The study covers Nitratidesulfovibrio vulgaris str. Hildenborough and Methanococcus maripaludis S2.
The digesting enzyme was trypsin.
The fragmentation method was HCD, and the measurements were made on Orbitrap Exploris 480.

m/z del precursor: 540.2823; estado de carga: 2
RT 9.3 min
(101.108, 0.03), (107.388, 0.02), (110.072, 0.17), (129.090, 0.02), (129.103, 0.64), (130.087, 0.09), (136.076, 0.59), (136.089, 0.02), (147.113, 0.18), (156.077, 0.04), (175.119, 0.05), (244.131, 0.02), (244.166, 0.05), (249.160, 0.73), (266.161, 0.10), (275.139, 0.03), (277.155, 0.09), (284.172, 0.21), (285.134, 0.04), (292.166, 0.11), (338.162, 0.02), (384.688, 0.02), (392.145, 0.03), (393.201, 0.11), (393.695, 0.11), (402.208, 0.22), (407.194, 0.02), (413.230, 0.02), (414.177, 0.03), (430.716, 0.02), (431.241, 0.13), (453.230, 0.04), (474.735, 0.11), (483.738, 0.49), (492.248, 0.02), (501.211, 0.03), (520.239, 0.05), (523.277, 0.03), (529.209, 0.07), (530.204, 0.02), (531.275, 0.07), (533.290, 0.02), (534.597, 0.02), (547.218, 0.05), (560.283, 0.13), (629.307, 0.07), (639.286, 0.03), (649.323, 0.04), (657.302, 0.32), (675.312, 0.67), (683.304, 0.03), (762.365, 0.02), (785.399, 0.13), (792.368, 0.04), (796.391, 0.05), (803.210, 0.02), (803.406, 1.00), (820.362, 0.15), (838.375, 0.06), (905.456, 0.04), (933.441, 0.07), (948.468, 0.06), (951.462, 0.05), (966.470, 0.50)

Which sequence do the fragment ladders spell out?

In neutral form, the 2+ precursor at m/z 540.2823 has a mass of 1078.550 Da.

For the y series, read from the C-terminus and start from water plus a proton (19.018):
y1 147.113: +128.095 = K
y2 284.172: +137.059 = H
y3 431.241: +147.069 = F
y4 560.283: +129.042 = E
y5 675.312: +115.029 = D
y6 803.406: +128.094 = K
y7 966.470: +163.064 = Y
The last y ion falls 113.09 short of MH+, which corresponds to L/I

Reading from the N-terminal end, the b series starts at a proton (1.007):
b2 277.155: +276.148 = perhaps L/I + Y (order unknown)
b 649.323: +372.168 = perhaps W + W
b 796.391: +147.068 = F
b 933.441: +137.050 = H
MH+ minus water minus the last b ion: 128.11 = K

The matched sequence, IYKDEFHK, has a theoretical mass of 1078.545 Da. The mass differences alone cannot distinguish L from I.

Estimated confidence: 99%
Ion assignments:
| m/z | ion |
|---|---|
| 803.406 | y6 |
| 249.160 | a2 |
| 675.312 | y5 |
| 129.103 | y1-H2O |
| 136.076 | immonium Y |
| 966.470 | y7 |
| 483.738 | y7^2 |
| 657.302 | y5-H2O |
| 402.208 | y6^2 |
| 284.172 | y2 |
| 147.113 | y1 |
| 110.072 | immonium H |
| 560.283 | y4 |
| 785.399 | y6-H2O |
| 431.241 | y3 |
| 393.201 | y6-H2O^2 |
| 474.735 | y7-H2O^2 |
| 292.166 | YK internal |
| 393.695 | y6-NH3^2 |
| 266.161 | y2-H2O |
| 277.155 | b2 |
| 130.087 | y1-NH3 |
| 933.441 | b7 |
| 531.275 | prec-H2O^2 |
| 529.209 | DEFH internal |
| 520.239 | KDEF internal |
| 796.391 | b6 |
| 285.134 | FH internal |
| 905.456 | a7 |
| 649.323 | b5 |
| 414.177 | EFH internal |
| 392.145 | DEF internal |
| 101.108 | immonium K |
| 407.194 | YKD internal |
| 244.131 | KD internal |
| 413.230 | y3-H2O |
| 338.162 | y5^2 |